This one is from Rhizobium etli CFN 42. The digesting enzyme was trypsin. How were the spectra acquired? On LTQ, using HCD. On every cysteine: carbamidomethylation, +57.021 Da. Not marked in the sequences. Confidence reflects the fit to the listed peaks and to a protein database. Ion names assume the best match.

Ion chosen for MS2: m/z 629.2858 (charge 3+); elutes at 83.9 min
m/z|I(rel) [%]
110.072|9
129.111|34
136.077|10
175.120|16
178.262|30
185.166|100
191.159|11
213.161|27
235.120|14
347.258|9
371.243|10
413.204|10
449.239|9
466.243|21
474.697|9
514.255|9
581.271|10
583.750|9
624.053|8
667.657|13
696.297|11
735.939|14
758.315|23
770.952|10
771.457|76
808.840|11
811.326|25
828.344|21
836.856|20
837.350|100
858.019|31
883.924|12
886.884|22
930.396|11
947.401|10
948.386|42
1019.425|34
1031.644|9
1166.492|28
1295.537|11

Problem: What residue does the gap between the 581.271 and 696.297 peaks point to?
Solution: Observed difference: 115.026. Matching residue: aspartate (D). Residue mass: 115.027.

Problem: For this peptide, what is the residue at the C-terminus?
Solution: Arginine, written R.

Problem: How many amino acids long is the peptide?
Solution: The peptide has 16 residues.

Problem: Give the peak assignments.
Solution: 175.120 is y1+ +R; 466.243 is y3+ +YQ; 581.271 is y4+ +D; 696.297 is y5+ +D; 811.326 is y6+ +N(+0.98); 948.386 is y7+ +H; 474.697 is y7++; 1019.425 is y8+ +A; 1166.492 is y9+ +F; 583.750 is y9++; 1295.537 is y10+ +E; 758.315 is y12++ +GY; 808.840 is y13++ +T; 837.350 is y14++ +G; 886.884 is y15++ +V; 213.161 is b2+ +IV; 828.344 is y14-H2O++; 185.166 is a2+; 110.072 is H immonium; 136.077 is Y immonium

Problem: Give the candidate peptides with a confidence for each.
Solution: {"IVGTGYEFAHN(+0.98)DDYQR": "very strong"}

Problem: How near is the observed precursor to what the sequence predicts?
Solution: The m/z should be 629.2832 in theory, so the error is +4.1 ppm.

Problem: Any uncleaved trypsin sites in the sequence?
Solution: No, none.